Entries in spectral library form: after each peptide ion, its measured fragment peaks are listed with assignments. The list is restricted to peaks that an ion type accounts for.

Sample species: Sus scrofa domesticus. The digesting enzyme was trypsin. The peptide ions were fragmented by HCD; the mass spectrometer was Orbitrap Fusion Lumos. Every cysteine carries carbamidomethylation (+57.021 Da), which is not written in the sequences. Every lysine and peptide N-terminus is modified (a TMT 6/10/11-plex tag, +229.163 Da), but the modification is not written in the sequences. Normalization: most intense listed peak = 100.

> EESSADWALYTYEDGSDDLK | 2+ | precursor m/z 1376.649
136.075	4	Y immonium
159.091	6	W immonium
230.170	60	tag ion
237.123	4	int YT-CO
256.092	3	int SAD-H2O
265.117	3	int YT
274.102	2	int SAD
302.112	3	int DW
331.217	14	a1
359.213	23	b1
371.207	2	int WAL
373.150	6	int ADW
376.275	24	y1
460.260	12	a2
488.255	27	b2
489.359	33	y2
547.293	7	a3
575.287	17	b3
604.386	13	y3
634.324	10	a4
644.308	6	b4-H2O
662.319	16	b4
705.360	5	a5
715.345	4	b5-H2O
719.412	2	y4
733.356	12	b5
806.442	2	y5
830.373	5	b6-H2O
848.383	100	b6
863.466	11	y6
978.490	3	y7
1006.466	9	a7
1016.451	2	b7-H2O
1034.461	20	b7
1077.505	5	a8
1105.498	24	b8
1190.588	2	a9
1218.585	7	b9
1270.594	2	y9
Chance of being right: 0.99

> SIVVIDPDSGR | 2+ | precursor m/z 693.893
158.092	20	y1-NH3
175.119	54	y1
230.170	100	tag ion
302.146	4	y3-NH3
317.202	23	b1
319.172	49	y3
402.291	9	a2
430.286	19	b2
514.225	4	y5-NH3
529.354	20	b3
531.252	51	y5
628.423	13	b4
856.532	8	b6
Chance of being right: 0.99

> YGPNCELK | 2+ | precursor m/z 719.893
136.075	4	Y immonium
230.170	100	tag ion
269.124	5	int GPN
365.238	13	a1
376.276	31	y1
393.233	14	b1
450.255	12	b2
489.360	11	y2
501.175	3	int PNCE
618.403	5	y3
661.350	4	b4
778.432	6	y4
922.428	8	a6
950.423	7	b6
989.528	5	y6
1046.549	11	y7
1063.506	4	b7
Chance of being right: 0.99